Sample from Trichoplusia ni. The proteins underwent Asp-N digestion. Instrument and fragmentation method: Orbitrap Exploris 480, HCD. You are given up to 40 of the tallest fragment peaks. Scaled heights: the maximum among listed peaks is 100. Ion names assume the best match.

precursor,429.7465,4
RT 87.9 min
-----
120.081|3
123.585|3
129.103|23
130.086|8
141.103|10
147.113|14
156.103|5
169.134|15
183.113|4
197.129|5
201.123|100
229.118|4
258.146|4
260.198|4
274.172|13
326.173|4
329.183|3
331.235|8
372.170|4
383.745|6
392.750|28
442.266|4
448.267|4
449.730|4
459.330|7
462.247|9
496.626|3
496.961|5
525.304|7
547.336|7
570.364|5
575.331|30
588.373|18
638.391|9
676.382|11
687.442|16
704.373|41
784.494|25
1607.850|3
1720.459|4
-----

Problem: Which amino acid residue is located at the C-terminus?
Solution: Residue: lysine (K).

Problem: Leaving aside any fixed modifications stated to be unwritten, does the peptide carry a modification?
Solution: No.

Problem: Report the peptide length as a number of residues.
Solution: Its length is 15 residues.

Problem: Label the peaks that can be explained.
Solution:
147.113: y1
260.198: y2
331.235: y3
459.330: y4
588.373: y5
687.442: y6
784.494: y7
392.750: y7^2+
496.626: y13^3+
229.118: b2
129.103: y1-H2O
130.086: y1-NH3
570.364: y5-H2O
383.745: y7-H2O^2+
448.267: y8-H2O^2+
201.123: a2
169.134: PV-CO internal
197.129: PV internal
258.146: EK internal
326.173: EPV internal
329.183: EKA internal
442.266: EKAL internal
462.247: FRGT internal
525.304: PVEKA internal
638.391: PVEKAL internal
120.081: immonium F
496.961: y13^3+ 13C

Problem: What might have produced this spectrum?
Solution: DLFRGTLEPVEKALK
Assignment confidence: 99%
Could also be: none

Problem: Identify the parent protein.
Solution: Heat shock protein 70 A1-like (LOC113502431, A0A7E5WI04), residues 306 to 320; it is shared, with other genes numbering 1.

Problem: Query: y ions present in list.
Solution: y1, y2, y3, y4, y5, y6, y7 and y13.

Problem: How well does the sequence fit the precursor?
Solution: Referenced to the computed m/z of 429.7477, the error is -2.8 ppm.